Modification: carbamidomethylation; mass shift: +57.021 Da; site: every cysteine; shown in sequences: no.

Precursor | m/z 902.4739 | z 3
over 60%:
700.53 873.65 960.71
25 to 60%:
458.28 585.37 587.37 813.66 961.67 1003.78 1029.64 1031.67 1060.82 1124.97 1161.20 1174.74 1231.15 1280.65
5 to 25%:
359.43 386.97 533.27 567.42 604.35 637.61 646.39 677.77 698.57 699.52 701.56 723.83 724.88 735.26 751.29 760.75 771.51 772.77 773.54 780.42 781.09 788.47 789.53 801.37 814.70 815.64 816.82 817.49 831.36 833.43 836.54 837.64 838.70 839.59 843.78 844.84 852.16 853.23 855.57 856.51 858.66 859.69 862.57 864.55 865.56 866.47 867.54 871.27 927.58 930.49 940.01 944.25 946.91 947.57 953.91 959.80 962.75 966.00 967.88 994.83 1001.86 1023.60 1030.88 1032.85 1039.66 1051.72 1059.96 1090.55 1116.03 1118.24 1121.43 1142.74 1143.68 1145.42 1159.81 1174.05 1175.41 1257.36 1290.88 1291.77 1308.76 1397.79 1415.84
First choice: LDEAGVTDEVLDSAMQAFLLEVIVK (99%)
Modifications: none | Monoisotopic mass: 2704.3881 Da | Precursor mass error: +4.3 ppm | Share of listed intensity explained: 40% | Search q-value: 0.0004 | Neutral mass: 2704.400 Da
Peak annotations: b17^2+ = 873.65, y8 = 960.71, y6 = 700.53, y5 = 587.37, y7 = 813.66, b19^2+ = 1003.78, b10 = 1029.64, b21^2+ = 1124.97, y9 = 1031.67, b6 = 585.37, a5 or y4 = 458.28, y8 isotope = 961.67, b18^2+ = 946.91, y10 = 1159.81, y10-NH3 or b11 = 1142.74, b9 = 930.49, y11 = 1290.88, y3 = 359.43, y9 isotope = 1032.85, y11 isotope = 1291.77, y7 isotope = 814.70, y6 isotope = 701.56, b8 = 801.37

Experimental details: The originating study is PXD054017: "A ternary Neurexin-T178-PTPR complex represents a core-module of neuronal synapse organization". Organisms in this study: Mus musculus and Rattus norvegicus. Brain or neuron membrane fractions solubilized in CL-91, affinity-purified, run briefly on SDS-PAGE, lanes cut in two sections, in-gel trypsin digest; nanoLC C18, acetic acid/acetonitrile gradient, Orbitrap Elite (CID top10) or Q Exactive HF-X (HCD top25), positive mode. Conditions of this sample: material: brain membrane fraction; treatment: affinity purification with anti-NRX1-3; method: Orbitrap Elite, CID top10. Digestion enzyme: trypsin. Fragment ions were generated by CID. Fragment masses are of low resolution, good to about 0.5 m/z.